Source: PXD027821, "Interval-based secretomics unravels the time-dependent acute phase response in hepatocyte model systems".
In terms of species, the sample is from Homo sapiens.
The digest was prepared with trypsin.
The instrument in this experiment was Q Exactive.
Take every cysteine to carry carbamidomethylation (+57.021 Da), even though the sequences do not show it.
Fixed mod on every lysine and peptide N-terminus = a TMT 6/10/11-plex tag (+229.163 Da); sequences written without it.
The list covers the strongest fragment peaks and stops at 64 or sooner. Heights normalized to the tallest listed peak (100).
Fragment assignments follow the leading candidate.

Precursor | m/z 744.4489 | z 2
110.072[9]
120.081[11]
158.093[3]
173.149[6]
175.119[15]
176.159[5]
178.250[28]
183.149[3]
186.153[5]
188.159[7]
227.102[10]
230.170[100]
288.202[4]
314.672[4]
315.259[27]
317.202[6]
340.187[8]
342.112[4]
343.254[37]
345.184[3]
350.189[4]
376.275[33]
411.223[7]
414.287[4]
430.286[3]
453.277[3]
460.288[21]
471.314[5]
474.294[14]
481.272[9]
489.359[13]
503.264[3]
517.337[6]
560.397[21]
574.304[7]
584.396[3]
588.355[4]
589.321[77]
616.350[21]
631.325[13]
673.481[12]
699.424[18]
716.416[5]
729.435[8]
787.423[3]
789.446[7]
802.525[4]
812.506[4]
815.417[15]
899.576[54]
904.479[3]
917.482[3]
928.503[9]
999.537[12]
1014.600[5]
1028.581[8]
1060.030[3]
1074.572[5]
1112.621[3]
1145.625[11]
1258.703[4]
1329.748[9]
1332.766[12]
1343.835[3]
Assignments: 227.102 (int. PE), 230.170 (whole tag), 315.259 (a1), 340.187 (int. PEI), 343.254 (b1), 376.275 (y1), 411.223 (int. PEIA), 474.294 (b2), 489.359 (y2), 560.397 (y3), 589.321 (b3), 673.481 (y4), 787.423 (a5), 802.525 (y5), 815.417 (b5), 899.576 (y6), 928.503 (b6), 999.537 (b7), 1014.600 (y7), 1112.621 (b8)
Leading candidate: IMDPEIALK - 0.99
Elemental formula: C62[13C]8H120N12[15N]2O18S
Precursor mass error: -0.2 ppm
Explained intensity: 59%
Backbone bonds with an ion: 8 of 8
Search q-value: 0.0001
From protein: Cleavage stimulation factor subunit 2 tau variant (CSTF2T, Q9H0L4)